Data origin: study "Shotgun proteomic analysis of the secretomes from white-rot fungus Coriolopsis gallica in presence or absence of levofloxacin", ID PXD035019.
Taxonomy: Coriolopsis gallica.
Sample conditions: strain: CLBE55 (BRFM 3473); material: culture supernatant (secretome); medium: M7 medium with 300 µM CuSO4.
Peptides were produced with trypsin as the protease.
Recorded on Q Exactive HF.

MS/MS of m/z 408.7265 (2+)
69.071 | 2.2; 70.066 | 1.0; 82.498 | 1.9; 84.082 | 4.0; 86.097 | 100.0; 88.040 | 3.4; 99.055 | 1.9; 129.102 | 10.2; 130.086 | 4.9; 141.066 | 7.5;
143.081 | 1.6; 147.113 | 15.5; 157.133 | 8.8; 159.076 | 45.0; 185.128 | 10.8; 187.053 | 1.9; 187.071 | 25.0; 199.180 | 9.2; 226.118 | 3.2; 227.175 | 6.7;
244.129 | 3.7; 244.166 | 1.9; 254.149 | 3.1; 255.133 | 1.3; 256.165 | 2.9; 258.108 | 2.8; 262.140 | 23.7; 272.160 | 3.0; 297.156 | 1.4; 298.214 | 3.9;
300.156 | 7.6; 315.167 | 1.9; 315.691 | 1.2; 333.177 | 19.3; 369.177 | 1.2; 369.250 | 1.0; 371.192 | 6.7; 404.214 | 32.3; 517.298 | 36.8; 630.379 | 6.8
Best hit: GELALKDA
ID confidence: weak, 50%
Runners-up: GELAIKDA (weak, 50%)
The I/L forms fit the peaks equally well.
Observed mass: 815.438 Da
Peaks accounted for for the first candidate: imm K-NH3 at 84.082, imm L/I at 86.097, imm D at 88.040, int LA-CO at 157.133, a2 at 159.076, int LA at 185.128, b2 at 187.071, int KD at 244.129, a3 at 272.160, int LAL at 298.214, b3 at 300.156, y3-H2O at 315.167, y6^2 at 315.691, y3 at 333.177, b4 at 371.192, y5 at 517.298, y6 at 630.379